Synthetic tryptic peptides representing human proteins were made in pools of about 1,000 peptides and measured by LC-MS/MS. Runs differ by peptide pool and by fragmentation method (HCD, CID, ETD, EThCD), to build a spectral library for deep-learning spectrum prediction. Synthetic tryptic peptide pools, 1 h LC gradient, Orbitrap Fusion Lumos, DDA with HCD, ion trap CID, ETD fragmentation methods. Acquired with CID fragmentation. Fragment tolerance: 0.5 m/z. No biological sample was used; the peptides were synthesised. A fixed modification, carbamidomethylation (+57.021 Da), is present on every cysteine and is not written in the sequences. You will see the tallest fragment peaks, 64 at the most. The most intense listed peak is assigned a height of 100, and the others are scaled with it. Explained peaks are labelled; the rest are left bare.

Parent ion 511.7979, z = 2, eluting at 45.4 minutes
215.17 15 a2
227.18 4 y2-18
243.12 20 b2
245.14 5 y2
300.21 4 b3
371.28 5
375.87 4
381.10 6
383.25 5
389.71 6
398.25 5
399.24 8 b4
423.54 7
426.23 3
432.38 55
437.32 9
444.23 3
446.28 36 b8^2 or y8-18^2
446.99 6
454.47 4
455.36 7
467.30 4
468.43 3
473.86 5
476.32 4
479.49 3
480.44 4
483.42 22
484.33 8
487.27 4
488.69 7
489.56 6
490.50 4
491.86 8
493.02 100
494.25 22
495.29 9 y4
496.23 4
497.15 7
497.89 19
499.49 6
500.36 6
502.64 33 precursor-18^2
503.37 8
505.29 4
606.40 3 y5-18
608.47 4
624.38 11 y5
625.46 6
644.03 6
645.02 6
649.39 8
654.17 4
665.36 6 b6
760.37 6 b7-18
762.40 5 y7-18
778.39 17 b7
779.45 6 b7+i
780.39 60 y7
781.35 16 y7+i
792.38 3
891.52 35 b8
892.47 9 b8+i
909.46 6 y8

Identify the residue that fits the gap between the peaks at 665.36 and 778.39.
A difference of 113.03 is observed; it matches leucine or isoleucine (L/I), residue mass 113.08.

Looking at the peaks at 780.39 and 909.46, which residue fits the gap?
They sit 129.07 apart, and that matches glutamate (E) (residue mass 129.04).

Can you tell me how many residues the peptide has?
9 residues in total.

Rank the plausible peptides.
LEGVEHLLL
How sure: high

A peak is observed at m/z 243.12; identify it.
The signal at m/z 243.12 is annotated b2: the first 2 residues (LE), charge 1+.

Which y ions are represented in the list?
y2, y4, y5, y7 and y8.